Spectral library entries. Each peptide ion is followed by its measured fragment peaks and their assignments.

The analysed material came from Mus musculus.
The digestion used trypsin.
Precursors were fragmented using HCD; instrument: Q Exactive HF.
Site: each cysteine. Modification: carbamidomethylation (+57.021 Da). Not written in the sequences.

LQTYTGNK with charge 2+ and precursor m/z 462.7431
120.078; 23
129.063; 21
129.099; 318
129.112; 40
130.083; 65
131.115; 150
131.127; 17
136.073; 39
147.110; 110
149.042; 99
167.055; 87
173.125; 16
175.119; 33
197.126; 17
204.132; 17
208.096; 38
209.126; 20
215.357; 33
215.382; 29
223.063; 28
225.043; 36
225.123; 80 <b2-NH3>
226.119; 26
226.152; 19
237.122; 160
240.134; 24
242.150; 112 <b2>
257.161; 20
258.144; 47
261.154; 39 <y2>
265.117; 30
283.139; 24
294.182; 24
306.180; 26
317.127; 30
318.177; 86 <y3>
332.193; 39
334.176; 15
341.017; 201
342.996; 17
359.027; 999
363.201; 39
373.043; 40
388.191; 25
389.186; 16
389.685; 28
391.198; 89
397.196; 54 <y7-H2O++>
402.199; 20 <y4-NH3>
417.214; 23
419.224; 133 <y4>
423.227; 29
429.088; 254
444.210; 18
445.223; 19
538.250; 29
582.288; 58 <y5>
649.282; 35
665.323; 21 <y6-H2O>
667.294; 78
683.335; 218 <y6>
776.376; 18
794.371; 74 <y7-NH3>
811.414; 20
Match confidence: 99%

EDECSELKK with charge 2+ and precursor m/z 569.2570
120.081; 71
129.066; 82
129.102; 497 <y1-H2O>
130.086; 226 <y1-NH3>
133.043; 245 <imm(C(cam))>
136.075; 82
145.096; 131
147.113; 412 <y1>
156.076; 62
175.119; 256
181.060; 125
199.071; 210
201.032; 55
210.021; 59
211.013; 52
215.162; 316
217.081; 168 <a2>
225.098; 62
227.047; 112
227.069; 220 <b2-H2O>
234.090; 135
235.118; 87
242.185; 102
245.077; 127 <b2>
254.148; 56
262.085; 231
275.207; 206 <y2>
303.177; 70
356.107; 120 <b3-H2O>
359.098; 51
373.134; 70
377.108; 53 <internal ECS>
382.700; 70 <y6++>
388.291; 107 <y3>
438.218; 201 <y7-H2O++>
447.217; 56 <y7++>
450.196; 67
463.205; 65
470.210; 72
482.545; 97
494.152; 56
504.734; 59 <y8++>
516.137; 96 <b4-H2O>
517.334; 65 <y4>
551.244; 78
560.251; 471 <precursor-H2O++>
561.289; 73
576.291; 151
604.366; 192 <y5>
626.269; 99
665.776; 55
674.791; 426
687.319; 79
699.304; 60
705.326; 135
708.308; 137
712.325; 69
714.312; 220
714.810; 237
723.318; 999
764.395; 154 <y6>
868.393; 98
893.430; 157 <y7>
1008.454; 58 <y8>
Match confidence: 99%

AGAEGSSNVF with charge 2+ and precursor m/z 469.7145
120.081; 999 <imm(F)>
129.066; 92 <b2>
129.102; 175
130.086; 97
133.061; 42
136.075; 378
141.066; 45
143.117; 57
147.101; 55
147.113; 97
155.081; 58
156.077; 36
158.092; 87
159.076; 45
159.092; 40
166.086; 729 <y1>
169.133; 39
171.112; 38
171.149; 148
175.118; 253
181.097; 52
182.081; 42
185.164; 51
187.144; 53
192.101; 62
197.128; 45
199.107; 56
199.144; 36
199.181; 48
200.102; 67 <b3>
201.087; 48
201.123; 38
202.082; 59
205.097; 98
215.139; 39
221.128; 49
229.154; 53
258.108; 40 <internal GAE>
271.176; 43
276.101; 78
294.181; 42
301.149; 49 <a4>
301.659; 120
310.175; 54
312.688; 37
329.141; 41 <b4>
345.224; 63
373.155; 110
376.248; 64
379.210; 60
426.269; 49
445.202; 45
451.239; 48
455.186; 39 <b6-H2O>
461.256; 62
525.332; 69
561.325; 42
582.843; 111
583.353; 82
639.229; 59
656.264; 46 <b8-H2O>
657.251; 38 <b8-NH3>
674.271; 63 <b8>
740.360; 51
Match confidence: 98%